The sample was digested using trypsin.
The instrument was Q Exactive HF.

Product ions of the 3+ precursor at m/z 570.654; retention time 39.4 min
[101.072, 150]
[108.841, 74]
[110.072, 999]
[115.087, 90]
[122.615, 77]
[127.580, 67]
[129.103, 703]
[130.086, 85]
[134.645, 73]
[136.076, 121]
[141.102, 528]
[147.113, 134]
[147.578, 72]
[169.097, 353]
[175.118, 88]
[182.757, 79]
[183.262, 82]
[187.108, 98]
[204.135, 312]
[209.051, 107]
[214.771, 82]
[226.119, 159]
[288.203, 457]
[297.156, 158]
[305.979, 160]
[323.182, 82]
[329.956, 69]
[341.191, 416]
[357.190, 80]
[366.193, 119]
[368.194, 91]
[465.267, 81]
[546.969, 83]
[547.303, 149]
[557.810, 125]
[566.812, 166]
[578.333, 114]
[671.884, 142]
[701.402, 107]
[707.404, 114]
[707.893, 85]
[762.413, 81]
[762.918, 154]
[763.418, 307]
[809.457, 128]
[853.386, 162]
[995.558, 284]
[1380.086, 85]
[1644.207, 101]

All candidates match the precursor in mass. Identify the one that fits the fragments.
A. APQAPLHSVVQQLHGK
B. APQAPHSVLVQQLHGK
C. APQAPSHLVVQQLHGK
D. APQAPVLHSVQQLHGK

A fits best.

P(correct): 99%
Peak identities: 101.072 immonium Q; 110.072 immonium H; 129.103 y1-H2O; 130.086 y1-NH3; 141.102 a2; 147.113 y1; 169.097 b2; 187.108 y2-NH3; 204.135 y2; 226.119 PQ internal; 297.156 b3; 323.182 y3-H2O; 341.191 y3; 368.194 b4; 557.810 y10-H2O++; 566.812 y10++; 578.333 b6; 671.884 y12++; 707.404 y13++; 762.413 y14-H2O++; 762.918 y14-NH3++; 809.457 y7; 995.558 y9